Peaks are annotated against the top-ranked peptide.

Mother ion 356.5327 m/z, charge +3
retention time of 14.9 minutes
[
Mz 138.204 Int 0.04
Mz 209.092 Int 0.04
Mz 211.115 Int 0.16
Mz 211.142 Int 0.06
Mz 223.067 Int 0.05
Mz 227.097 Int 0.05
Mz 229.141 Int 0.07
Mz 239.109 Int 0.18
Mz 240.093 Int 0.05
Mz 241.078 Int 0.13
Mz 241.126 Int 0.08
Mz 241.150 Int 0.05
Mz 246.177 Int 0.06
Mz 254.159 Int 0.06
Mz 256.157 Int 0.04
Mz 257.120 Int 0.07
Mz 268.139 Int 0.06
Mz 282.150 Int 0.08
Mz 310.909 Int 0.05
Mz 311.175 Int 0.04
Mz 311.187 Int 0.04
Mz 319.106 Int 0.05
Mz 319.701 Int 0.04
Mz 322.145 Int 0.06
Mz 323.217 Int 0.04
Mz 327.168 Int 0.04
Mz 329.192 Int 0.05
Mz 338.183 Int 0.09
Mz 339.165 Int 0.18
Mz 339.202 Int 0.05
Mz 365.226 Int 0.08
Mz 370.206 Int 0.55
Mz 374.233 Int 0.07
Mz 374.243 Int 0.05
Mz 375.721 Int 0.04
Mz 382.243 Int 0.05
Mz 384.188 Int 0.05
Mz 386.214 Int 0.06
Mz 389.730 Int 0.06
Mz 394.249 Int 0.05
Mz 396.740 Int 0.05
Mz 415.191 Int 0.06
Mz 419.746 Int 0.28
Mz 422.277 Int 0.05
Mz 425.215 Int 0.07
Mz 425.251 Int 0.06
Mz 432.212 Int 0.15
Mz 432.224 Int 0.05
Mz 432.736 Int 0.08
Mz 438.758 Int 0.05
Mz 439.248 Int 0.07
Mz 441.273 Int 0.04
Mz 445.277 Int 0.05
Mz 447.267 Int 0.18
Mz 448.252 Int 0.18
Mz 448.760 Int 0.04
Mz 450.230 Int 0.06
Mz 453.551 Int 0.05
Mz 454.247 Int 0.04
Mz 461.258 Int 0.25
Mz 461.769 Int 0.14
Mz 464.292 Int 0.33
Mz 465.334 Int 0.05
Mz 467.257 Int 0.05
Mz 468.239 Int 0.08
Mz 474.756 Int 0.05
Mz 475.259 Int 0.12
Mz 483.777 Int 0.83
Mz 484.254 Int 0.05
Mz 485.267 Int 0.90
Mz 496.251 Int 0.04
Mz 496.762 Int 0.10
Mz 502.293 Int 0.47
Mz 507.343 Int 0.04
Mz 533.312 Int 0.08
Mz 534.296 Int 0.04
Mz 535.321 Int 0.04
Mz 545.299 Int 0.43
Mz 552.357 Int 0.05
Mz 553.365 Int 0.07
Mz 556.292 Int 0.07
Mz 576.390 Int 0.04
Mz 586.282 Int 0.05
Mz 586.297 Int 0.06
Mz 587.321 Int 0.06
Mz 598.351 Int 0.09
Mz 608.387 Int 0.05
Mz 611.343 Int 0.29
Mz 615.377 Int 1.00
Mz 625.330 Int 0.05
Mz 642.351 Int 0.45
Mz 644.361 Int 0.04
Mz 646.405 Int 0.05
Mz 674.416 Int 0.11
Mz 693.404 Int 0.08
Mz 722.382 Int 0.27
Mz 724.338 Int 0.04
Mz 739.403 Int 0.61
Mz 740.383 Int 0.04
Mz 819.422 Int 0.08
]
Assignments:
mz,ion
432.224,y3 +REQ
545.299,y4 +L
642.351,y5 +P
739.403,y6 +P
370.206,y6++
448.252,y7++ +R
483.777,y8++ +A
329.192,b3 +TAR
396.740,b7++
461.258,b8++ +E
415.191,y3-NH3
625.330,y5-NH3
722.382,y6-NH3
439.248,y7-H2O++
475.259,y8-NH3++
311.187,b3-H2O
534.296,p++
464.292,internal RPPL
Top hit: TARPPLREQ
How sure: very strong
Modifications: none
Formula: C45H78N16O14
Calculated mass: 1066.5883 Da
Share of listed intensity explained: 36%
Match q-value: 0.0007
Neutral mass: 1066.576 Da
Cleavage: one end was not made by the enzyme
Stretches of unproven order: none

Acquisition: Origin (species): Homo sapiens. Sample conditions: strain: FreeStyle 293-F; material: cells; treatment: GIP (1-42); dose: 1 µM; time: 10 min. Proteins were digested with trypsin.